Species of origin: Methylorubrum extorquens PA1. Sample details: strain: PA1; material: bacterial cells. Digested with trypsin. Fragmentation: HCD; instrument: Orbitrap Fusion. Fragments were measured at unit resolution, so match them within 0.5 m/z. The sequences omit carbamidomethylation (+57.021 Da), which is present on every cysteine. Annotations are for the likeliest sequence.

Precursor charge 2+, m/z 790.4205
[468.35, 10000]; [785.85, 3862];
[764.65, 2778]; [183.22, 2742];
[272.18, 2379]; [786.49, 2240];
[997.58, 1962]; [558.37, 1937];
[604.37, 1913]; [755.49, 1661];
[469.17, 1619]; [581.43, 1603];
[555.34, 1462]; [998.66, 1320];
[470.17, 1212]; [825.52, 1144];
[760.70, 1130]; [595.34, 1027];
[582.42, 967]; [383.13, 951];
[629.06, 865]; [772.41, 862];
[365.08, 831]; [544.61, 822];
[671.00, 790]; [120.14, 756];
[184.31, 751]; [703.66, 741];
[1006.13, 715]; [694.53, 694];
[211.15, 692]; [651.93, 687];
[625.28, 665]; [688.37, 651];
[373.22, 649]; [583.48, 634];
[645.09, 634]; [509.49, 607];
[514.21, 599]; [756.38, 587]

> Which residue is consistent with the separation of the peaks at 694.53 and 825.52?
Peak-to-peak difference 130.99; matches methionine (M), residue mass 131.04.

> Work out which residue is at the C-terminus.
Residue: arginine (R).

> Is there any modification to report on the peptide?
Yes, specifically cyclisation to pyroglutamate on the N-terminus.

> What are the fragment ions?
468.35: y4+ | 272.18: y2+ | 997.58: y9+ | 604.37: y11++ | 755.49: b7+ | 469.17: y4+ isotope | 581.43: y5+ | 555.34: a5+ | 998.66: y9+ isotope | 825.52: y7+ | 595.34: y11-H2O++ | 120.14: Imm-F | 694.53: y6+ | 373.22: b3+ | 756.38: b7+ isotope

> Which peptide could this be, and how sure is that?
[Gln->pyro-Glu]-QNFPIGDMLIPVPR, probability 99%

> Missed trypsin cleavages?
Zero.

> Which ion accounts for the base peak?
Peak m/z 468.35 -> y4+: the last 4 residues (PVPR), charge 1+.

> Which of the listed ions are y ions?
y2, y4, y5, y6, y7, y9 and y11.